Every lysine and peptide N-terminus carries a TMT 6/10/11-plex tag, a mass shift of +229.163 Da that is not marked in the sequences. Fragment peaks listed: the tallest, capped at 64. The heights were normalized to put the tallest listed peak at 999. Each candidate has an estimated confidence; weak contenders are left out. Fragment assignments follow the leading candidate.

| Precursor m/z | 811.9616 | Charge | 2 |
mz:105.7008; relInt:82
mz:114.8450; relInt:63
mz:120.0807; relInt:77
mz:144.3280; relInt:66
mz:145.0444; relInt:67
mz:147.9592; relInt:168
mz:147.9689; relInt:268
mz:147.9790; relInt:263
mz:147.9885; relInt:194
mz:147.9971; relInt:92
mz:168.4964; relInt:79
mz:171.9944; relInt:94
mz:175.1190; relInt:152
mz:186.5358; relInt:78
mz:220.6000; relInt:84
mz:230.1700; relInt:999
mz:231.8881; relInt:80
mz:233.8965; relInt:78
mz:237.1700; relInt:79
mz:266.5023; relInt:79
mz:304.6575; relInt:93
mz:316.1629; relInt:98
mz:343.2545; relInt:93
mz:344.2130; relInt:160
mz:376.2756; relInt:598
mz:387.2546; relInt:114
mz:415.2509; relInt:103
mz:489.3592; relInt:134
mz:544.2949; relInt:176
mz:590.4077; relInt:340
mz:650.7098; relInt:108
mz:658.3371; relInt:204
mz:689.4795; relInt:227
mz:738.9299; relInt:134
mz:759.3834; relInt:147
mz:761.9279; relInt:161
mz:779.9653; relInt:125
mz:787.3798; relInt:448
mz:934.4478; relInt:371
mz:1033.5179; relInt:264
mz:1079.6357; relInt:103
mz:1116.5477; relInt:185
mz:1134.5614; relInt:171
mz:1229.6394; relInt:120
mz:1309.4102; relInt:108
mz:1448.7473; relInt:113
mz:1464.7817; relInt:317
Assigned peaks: y1 (376.28), y2 (489.36), y3 (590.41), y4 (689.48), y7 (1079.64), b1 (344.21), b2 (415.25), b3 (544.29), b4 (658.34), b5 (787.38), b6 (934.45), b7 (1033.52), b8 (1134.56), b8-18 (1116.55), b9-18 (1229.64), a2 (387.25), a5 (759.38), immonium F (120.08), intact tag (230.17)
Sequences that fit:
1) NAENEFVTIK 0.99
Modified residues: only the fixed ones
Monoisotopic mass: 1621.9081 Da
Bond coverage: 9 of 9
Specificity: one end was not made by the enzyme

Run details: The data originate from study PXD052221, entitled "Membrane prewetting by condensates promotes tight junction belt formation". Species sampled: Canis lupus familiaris. The sample: strain: MDCK-II. Proteins were proteolysed with trypsin. The mass spectrometer used for acquisition was Orbitrap Fusion Lumos.